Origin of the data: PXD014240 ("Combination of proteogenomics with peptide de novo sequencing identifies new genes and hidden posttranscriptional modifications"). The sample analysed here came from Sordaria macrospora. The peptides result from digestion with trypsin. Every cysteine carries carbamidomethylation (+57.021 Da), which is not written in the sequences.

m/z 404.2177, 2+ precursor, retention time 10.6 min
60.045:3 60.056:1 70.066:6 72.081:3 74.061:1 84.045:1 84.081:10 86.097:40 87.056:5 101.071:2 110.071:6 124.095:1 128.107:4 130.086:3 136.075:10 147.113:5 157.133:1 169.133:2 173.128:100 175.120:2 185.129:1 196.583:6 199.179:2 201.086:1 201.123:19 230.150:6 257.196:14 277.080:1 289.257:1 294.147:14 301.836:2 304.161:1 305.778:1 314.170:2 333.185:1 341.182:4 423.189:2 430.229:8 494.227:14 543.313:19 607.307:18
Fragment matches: 60.05 [a1]; 84.05 [imm E-H2O]; 84.08 [imm K-NH3]; 86.10 [imm L/I]; 130.09 [y1-NH3]; 147.11 [y1]; 157.13 [int. IA-CO]; 173.13 [a2]; 185.13 [int. IA]; 201.09 [int. AE]; 201.12 [b2]; 230.15 [y2-CH4SO]; 294.15 [y2]; 304.16 [y5^2]; 314.17 [int. IAE]; 423.19 [y3]; 430.23 [y4-CH4SO]; 494.23 [y4]; 543.31 [y5-CH4SO]; 607.31 [y5]
Candidate peptides: {"SIIAEM[Oxidation]K": "high, 99%"}
Elemental formula: C34H62N8O12S
Monoisotopic mass: 806.4208 Da
Precursor mass error: +0.1 ppm
Share of listed intensity explained: 78%
Order not shown by the fragments: S1-I2